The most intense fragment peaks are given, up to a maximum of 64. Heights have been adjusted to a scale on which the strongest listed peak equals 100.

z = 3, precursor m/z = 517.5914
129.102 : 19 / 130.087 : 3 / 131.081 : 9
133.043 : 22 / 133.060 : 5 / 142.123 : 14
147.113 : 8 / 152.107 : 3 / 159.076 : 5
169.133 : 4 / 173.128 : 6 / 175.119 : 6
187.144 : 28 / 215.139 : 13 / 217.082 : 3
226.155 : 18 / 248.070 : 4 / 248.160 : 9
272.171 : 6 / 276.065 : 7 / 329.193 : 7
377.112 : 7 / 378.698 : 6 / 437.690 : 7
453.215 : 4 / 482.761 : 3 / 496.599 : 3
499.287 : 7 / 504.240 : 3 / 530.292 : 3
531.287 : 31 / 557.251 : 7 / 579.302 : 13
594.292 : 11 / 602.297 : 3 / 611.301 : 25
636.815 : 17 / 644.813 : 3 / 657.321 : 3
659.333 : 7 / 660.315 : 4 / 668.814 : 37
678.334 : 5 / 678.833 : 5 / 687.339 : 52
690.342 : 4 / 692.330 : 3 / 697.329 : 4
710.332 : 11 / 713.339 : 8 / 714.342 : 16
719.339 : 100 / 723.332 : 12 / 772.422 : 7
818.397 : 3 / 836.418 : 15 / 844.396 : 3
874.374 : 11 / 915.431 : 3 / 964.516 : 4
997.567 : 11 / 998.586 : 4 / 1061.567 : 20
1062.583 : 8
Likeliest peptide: ITDC(cam)PKLEAM(ox)QTK
Assignment confidence: near certain, 99%
Mods: carbamidomethylation on C4 and oxidation on M10 | Molecular formula: C64H111N17O23S2 | Theoretical neutral mass: 1549.7480 Da | Error: +2.8 ppm | Precursor neutral mass: 1549.752 Da
Interpreted peaks: 129.10 y1-H2O, 130.09 y1-NH3, 133.04 imm(C(cam)), 147.11 y1, 187.14 a2, 215.14 b2, 217.08 internal TD, 226.16 internal PK, 248.07 internal DC(cam)-CO, 248.16 y2, 276.07 internal DC(cam), 377.11 internal TDC(cam), 482.76 y8++, 499.29 y9-CH4SO++, 530.29 y5-CH4SO, 531.29 y9++, 579.30 y10-CH4SO++, 594.29 y5, 602.30 y10-H2O++, 611.30 y10++, 636.82 y11-CH4SO++, 659.33 y6-CH4SO, 668.81 y11++, 687.34 y12-CH4SO++, 697.33 b6-H2O, 710.33 y12-H2O++, 719.34 y12++, 723.33 y6, 772.42 y7-CH4SO, 836.42 y7, 964.52 y8, 997.57 y9-CH4SO, 1061.57 y9

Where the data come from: Organism of origin: Homo sapiens. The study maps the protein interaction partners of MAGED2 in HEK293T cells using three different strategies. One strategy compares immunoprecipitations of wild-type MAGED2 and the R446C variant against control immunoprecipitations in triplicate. The proteins underwent trypsin digestion. Fragmentation technique: HCD.